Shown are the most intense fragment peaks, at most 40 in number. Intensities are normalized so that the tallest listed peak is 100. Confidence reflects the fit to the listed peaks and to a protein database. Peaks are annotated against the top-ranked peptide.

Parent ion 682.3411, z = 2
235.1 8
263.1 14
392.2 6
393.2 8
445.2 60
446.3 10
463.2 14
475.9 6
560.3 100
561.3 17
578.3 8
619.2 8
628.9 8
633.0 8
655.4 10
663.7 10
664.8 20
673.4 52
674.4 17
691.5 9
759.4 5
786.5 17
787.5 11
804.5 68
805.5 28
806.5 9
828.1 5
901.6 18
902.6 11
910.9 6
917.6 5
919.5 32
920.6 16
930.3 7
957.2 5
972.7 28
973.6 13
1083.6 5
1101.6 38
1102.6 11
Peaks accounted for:
y4: 445.2
y5: 560.3
y7: 786.5
y8: 901.6
y9: 972.7
y10: 1101.6
y11^2: 633.0
b2: 263.1
b3: 392.2
b4: 463.2
b5: 578.3
b6: 691.5
b7: 804.5
b8: 919.5
y6-H2O: 655.4
y10-H2O: 1083.6
a2: 235.1
y4 M+1: 446.3
y5 M+1: 561.3
y7 M+1: 787.5
b7 M+1: 805.5
y8 M+1: 902.6
b8 M+1: 920.6
y9 M+1: 973.6
y10 M+1: 1102.6
Interpretation: VYEADLLDPNSK
Probability: 99%
Chemical formula: C60H94N14O22; Calculated monoisotopic mass: 1362.6667 Da; Mass error: +0.7 ppm; Matched intensity: 77%; Bond coverage: 8 of 11; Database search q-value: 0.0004; Residues the ladder does not order: P9-K12

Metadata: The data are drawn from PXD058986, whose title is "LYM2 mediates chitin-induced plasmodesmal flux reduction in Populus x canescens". This one is from Populus tremula x Populus alba. Sample conditions: strain: INRA 717-1B4; material: leaf; extract: chitin bead affinity pull-down, SDS-PAGE gel slice in-gel tryptic digest. The proteins underwent trypsin digestion. Recorded on LTQ Orbitrap Velos. Expect fragment mass errors of up to 0.5 m/z.